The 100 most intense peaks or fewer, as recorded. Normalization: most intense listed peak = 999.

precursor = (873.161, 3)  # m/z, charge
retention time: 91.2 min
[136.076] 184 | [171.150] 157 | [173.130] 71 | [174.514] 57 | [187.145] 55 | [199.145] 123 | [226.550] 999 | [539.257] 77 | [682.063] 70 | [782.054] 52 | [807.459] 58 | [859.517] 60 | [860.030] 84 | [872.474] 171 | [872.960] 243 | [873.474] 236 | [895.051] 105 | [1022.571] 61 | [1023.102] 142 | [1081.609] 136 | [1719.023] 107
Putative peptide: VVYPDPSAAPTLLLVGHSLGGSVIVR
Posterior probability: 0.60
Could also be: -
Neutral mass: 2616.461 Da
Ion assignments: Y immonium 136.076, a2 171.150, b2 199.145, y17++ 859.517, y18++ 895.051, y11 1081.609

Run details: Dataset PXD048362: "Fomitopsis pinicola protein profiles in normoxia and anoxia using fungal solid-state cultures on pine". Sample origin: Fomitopsis pinicola. Cleavage enzyme: trypsin. What were the spectra measured on? Orbitrap Exploris 480.